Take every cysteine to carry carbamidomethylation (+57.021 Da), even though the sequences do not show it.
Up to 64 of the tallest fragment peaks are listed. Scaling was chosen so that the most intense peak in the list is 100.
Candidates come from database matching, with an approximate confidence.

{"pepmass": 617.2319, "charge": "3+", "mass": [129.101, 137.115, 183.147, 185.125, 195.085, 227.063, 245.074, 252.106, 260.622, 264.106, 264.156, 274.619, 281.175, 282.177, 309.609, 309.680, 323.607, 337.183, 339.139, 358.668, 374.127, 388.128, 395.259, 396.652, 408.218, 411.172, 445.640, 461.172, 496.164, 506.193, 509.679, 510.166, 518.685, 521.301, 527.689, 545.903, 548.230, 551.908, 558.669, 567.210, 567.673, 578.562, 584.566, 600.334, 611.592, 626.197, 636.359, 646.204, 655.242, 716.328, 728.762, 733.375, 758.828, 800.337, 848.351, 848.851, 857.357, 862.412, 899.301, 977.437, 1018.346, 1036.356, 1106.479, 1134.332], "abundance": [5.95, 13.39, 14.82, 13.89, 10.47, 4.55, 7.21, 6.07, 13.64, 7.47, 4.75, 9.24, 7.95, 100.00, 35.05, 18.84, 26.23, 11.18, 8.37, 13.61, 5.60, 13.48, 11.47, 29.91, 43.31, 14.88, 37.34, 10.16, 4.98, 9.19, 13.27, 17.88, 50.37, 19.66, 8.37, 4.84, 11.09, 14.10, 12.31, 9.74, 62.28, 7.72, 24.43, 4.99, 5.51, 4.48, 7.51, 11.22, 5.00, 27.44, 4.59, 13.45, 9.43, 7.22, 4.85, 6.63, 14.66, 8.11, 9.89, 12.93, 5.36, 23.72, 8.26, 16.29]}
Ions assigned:
185.125,y1
195.085,b2
227.063,int(ED-H2O)
245.074,int(ED)
264.106,b3-H3PO4
274.619,b5-H3PO4^2
282.177,y2
309.680,y6-H3PO4^2
323.607,b5^2
339.139,b6-H3PO4^2
358.668,y6^2
388.128,b6^2
396.652,b7-H3PO4^2
408.218,y4-H3PO4
411.172,b4-H3PO4
445.640,b7^2
461.172,b8-H3PO4^2
506.193,y4
510.166,b8^2
518.685,b9-H3PO4^2
521.301,y5-H3PO4
548.230,b5-H3PO4
558.669,b9-H2O^2
567.210,b10-H3PO4^2
567.673,b9^2
584.566,precursor-H3PO4^3
646.204,b5
716.328,y6
733.375,y7-H3PO4
862.412,y8-H3PO4
977.437,y9-H3PO4
1036.356,b9-H3PO4
1106.479,y10-H3PO4
1134.332,b9
Possible sequences:
#1 HGS(+79.97)FHEDEDPIGS(+79.97)PR(+10.01) | 99%
Monoisotopic mass: 1848.6745 Da
Share of listed intensity explained: 72%
Cleavages seen: 9 of 14
Stretches of unproven order: H1-G2, S3-H5, P10-I11, G12-S13

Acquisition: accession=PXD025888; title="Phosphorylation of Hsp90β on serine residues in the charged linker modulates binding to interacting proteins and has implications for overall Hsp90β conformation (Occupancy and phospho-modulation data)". Taxon: Homo sapiens. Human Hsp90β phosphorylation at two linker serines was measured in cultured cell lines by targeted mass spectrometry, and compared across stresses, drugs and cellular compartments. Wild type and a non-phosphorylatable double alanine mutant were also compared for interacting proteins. Spectrometer: Orbitrap Fusion.